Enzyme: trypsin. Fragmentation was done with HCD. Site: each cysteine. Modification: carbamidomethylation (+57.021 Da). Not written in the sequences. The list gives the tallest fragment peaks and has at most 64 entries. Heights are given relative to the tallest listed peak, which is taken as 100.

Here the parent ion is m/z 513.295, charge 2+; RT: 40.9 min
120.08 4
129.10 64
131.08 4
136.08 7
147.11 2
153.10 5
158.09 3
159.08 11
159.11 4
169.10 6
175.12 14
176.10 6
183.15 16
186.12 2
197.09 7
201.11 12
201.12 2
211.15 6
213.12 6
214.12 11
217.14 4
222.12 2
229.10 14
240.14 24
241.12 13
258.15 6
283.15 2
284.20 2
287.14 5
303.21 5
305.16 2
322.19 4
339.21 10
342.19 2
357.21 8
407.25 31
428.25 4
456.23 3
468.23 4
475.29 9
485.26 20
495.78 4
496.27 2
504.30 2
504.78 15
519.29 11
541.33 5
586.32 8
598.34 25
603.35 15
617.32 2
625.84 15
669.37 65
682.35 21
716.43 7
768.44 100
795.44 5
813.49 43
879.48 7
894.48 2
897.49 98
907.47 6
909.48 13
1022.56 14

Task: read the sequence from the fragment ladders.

Since the precursor at m/z 513.295 has charge 2+, its neutral mass is 1024.575 Da.

y fragments, read from the C-terminus, starting with one water and one proton (19.018):
y1 175.12: +156.10 = R
y2 322.19: +147.07 = F
y3 485.26: +163.07 = Y
y4 598.34: +113.08 = L/I
y5 669.37: +71.03 = A
y6 768.44: +99.07 = V
y7 897.49: +129.05 = a gap consistent with E
Taking the last y ion from MH+ leaves 128.09 = K

b series read N-terminus first; origin at a proton (1.007):
b2 258.15: +257.14 = maybe E + K, or R + T; order not shown
b3 357.21: +99.06 = V
b4 428.25: +71.04 = A

Putting the steps together: K(129.05 Da)VALYFR. This is not a full sequence. Leu and Ile weigh the same, so both are written L.

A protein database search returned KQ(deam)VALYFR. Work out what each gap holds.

Q(deam) accounts for the 129.05 gap (calc. 129.043).
Total: 1024.571 Da calculated, 1024.575 Da from the precursor.

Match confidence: 99%
Peak identities: 120.08 [imm. F], 136.08 [imm. Y], 158.09 [y1-NH3], 175.12 [y1], 240.14 [b2-H2O], 241.12 [b2-NH3], 258.15 [b2], 284.20 [internal VAL], 305.16 [y2-NH3], 322.19 [y2], 339.21 [b3-H2O], 357.21 [b3], 428.25 [b4], 468.23 [y3-NH3], 485.26 [y3], 504.30 [prec-H2O 2+], 504.78 [prec-NH3 2+], 598.34 [y4], 669.37 [y5], 768.44 [y6], 897.49 [y7]